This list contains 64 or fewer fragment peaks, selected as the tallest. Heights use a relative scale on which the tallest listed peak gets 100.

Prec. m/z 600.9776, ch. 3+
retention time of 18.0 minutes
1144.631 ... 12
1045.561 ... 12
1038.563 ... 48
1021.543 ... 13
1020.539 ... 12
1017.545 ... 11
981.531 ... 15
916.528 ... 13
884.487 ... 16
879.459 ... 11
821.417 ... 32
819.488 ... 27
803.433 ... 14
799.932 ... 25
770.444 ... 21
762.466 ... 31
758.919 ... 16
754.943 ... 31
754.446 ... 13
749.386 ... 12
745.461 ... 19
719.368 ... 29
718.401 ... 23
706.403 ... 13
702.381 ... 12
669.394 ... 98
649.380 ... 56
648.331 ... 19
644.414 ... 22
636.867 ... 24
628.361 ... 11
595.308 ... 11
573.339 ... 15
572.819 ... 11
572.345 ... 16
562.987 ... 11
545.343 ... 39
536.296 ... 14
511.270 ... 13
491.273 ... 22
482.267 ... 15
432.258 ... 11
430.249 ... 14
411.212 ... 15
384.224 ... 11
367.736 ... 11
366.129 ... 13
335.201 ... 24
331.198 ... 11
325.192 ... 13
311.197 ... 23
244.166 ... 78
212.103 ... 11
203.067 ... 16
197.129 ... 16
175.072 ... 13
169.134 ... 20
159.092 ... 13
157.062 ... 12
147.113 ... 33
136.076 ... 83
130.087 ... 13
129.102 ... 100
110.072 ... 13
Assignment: SDYYKVEGNTVERLK
Conf.: 99%
Competing matches: none found
PTMs: none; Calculated monoisotopic mass: 1799.9054 Da; Backbone bonds with an ion: 11 of 14; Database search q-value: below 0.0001; Protein's organism: Methanococcus maripaludis; Measured neutral mass: 1799.911 Da; Order taken from the database: S1-D2, E12-L14
Fragment ions:
129.10,y1-H2O
130.09,y1-NH3
136.08,Y immonium
147.11,y1
175.07,a2
203.07,b2
366.13,b3
430.25,y7 2+
545.34,y4
572.82,y10 2+
595.31,parent-NH3 3+
628.36,y11-NH3 2+
636.87,y11 2+
644.41,y5
718.40,y12 2+
745.46,y6
799.93,y13 2+
916.53,y8
1045.56,y9
1144.63,y10

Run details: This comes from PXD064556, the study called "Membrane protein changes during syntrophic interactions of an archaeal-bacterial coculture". The study covers Nitratidesulfovibrio vulgaris str. Hildenborough and Methanococcus maripaludis S2. Sample details: treatment: monoculture; material: whole cells; medium: CCMA medium, anaerobic, 37 °C; time: stationary phase. The peptides result from digestion with trypsin. Fragment spectra were generated by HCD and measured on Orbitrap Exploris 480.